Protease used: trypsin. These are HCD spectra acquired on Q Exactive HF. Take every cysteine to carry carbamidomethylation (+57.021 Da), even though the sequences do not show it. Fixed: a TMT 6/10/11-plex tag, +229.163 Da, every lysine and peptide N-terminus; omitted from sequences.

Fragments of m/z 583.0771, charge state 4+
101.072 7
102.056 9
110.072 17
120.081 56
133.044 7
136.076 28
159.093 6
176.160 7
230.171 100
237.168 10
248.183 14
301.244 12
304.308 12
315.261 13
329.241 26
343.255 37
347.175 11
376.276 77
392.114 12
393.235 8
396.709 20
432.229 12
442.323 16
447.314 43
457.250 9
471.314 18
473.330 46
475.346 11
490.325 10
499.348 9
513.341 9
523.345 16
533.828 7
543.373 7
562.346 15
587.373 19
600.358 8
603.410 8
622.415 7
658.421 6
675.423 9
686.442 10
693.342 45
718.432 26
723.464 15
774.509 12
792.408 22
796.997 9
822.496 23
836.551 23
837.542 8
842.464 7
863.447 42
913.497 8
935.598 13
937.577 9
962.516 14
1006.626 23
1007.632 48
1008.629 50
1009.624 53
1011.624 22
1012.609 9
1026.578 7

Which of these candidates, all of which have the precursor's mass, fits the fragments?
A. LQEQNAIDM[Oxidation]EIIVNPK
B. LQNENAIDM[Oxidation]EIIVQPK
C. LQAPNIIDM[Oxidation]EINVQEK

Candidate A.

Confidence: 99%
Interpreted peaks:
- 230.171: intact tag
- 376.276: y1+
- 473.330: y2+
- 343.255: b1+
- 587.373: y3+
- 471.314: b2+
- 315.261: a1+
- 392.114: internal-DM[Oxidation]E
- 686.442: y4+
- 237.168: y2++
- 102.056: imm(E)
- 913.497: b6+
- 600.358: b3+
- 101.072: imm(Q)
- 842.464: b5+
- 1026.578: b7+